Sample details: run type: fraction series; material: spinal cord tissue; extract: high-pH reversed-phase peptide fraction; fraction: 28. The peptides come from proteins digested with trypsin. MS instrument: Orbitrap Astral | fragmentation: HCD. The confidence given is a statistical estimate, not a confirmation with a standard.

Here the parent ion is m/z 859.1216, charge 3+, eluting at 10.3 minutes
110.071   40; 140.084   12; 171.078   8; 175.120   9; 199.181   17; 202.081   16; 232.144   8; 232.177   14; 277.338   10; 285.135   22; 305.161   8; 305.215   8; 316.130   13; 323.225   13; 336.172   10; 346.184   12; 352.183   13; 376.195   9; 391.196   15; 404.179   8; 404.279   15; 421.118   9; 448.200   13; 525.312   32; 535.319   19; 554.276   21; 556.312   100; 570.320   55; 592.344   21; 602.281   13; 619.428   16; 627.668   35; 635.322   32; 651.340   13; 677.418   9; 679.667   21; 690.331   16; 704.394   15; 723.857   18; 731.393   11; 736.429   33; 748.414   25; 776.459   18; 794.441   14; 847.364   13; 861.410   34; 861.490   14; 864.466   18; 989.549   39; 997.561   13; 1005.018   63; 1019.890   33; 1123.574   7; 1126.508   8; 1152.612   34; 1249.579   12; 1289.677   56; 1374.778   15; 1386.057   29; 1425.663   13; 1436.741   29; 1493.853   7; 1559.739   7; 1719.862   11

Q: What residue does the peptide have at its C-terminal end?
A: Arginine (R).

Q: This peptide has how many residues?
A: A total of 19 residues.

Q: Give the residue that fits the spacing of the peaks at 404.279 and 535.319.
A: They sit 131.040 apart, and that matches methionine (M) (residue mass 131.040).

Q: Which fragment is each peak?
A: 175.120 = y1 +R, 635.322 = y5, 748.414 = y6 +L, 861.490 = y7 +I, 989.549 = y8 +Q, 1152.612 = y9 +Y, 1289.677 = y10 +H, 1436.741 = y11 +F, 404.279 = b1 +[TMTpro]-V, 535.319 = b2 +M, 592.344 = b3 +G, 776.459 = b5 +LA, 570.320 = b8^2 +PEH, 305.161 = y2-NH3, 376.195 = y3-NH3, 731.393 = y6-NH3, 110.071 = immonium H, 305.215 = tag ion

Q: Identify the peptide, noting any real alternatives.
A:
* [TMTpro]-VMGLAPEHFHYQILNQAFR [very strong, 99%]

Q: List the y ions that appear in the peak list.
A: y1, y5, y6, y7, y8, y9, y10 and y11.